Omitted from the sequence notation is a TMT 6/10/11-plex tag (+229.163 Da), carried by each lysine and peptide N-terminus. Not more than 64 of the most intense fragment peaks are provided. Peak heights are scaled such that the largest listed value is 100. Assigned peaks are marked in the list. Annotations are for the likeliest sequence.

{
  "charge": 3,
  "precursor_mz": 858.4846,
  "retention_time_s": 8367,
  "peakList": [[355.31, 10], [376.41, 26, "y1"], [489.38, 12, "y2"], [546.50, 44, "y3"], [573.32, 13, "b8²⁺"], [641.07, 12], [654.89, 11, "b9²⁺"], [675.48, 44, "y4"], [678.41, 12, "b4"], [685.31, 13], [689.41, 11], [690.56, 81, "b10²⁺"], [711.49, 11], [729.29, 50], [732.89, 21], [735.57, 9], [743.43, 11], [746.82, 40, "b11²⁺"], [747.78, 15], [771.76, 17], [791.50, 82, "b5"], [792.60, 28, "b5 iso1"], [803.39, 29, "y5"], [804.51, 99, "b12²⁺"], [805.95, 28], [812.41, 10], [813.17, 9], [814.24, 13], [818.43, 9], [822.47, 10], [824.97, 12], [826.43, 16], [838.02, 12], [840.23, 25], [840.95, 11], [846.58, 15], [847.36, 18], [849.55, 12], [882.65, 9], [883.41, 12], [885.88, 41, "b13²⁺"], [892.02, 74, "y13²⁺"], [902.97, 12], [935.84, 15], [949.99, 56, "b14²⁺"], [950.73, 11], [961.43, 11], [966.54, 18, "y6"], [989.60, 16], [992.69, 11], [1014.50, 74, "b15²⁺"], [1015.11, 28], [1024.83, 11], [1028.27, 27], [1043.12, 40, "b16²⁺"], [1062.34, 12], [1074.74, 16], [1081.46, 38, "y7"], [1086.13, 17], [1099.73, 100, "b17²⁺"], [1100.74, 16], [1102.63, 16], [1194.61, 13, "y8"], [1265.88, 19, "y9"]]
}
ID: VLHVIPQEYAIDYQEGIK, 99%
PTMs: only the fixed ones | Molecular formula: C114[13C]8H191N25[15N]2O33 | Calculated monoisotopic mass: 2572.4307 Da | Share of listed intensity explained: 62% | Cleavages seen: 12 of 17 | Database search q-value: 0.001 | Precursor neutral mass: 2572.432 Da | Stretches of unproven order: V1-V4, P6-E8

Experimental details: Digestion of the proteins employed trypsin. The instrument was Orbitrap Fusion Lumos, and the fragmentation method was CID. Low-resolution MS/MS; allow 0.5 m/z on fragment masses.